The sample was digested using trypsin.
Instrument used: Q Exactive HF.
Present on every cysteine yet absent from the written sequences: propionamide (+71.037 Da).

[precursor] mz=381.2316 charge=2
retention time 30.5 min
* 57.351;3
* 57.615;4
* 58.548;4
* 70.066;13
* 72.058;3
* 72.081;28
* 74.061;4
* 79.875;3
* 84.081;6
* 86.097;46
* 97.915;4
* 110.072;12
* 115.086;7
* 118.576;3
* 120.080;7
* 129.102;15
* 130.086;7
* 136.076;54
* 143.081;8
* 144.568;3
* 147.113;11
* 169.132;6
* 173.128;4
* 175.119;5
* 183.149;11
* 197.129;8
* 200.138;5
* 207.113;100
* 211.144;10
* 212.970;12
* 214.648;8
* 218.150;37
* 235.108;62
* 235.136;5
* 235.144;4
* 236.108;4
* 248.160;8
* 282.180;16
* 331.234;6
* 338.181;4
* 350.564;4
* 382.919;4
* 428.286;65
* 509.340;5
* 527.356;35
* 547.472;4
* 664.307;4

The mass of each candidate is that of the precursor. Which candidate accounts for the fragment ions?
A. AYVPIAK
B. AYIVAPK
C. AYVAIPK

A, that is, AYVPIAK. Matched ions (b and y): 7 for A, 3 for B and 5 for C.

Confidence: 99%
Peak annotations: 70.066: Imm-P | 72.081: Imm-V | 84.081: Imm-K-NH3 | 86.097: Imm-L/I | 129.102: y1-H2O | 130.086: y1-NH3 | 136.076: Imm-Y | 147.113: y1 | 169.132: int(VP-CO) | 183.149: int(PI-CO) | 197.129: int(VP) | 200.138: y2-H2O | 207.113: a2 | 211.144: int(PI) | 214.648: y4++ | 218.150: y2 | 235.108: b2 | 282.180: int(PIA) | 331.234: y3 | 428.286: y4 | 527.356: y5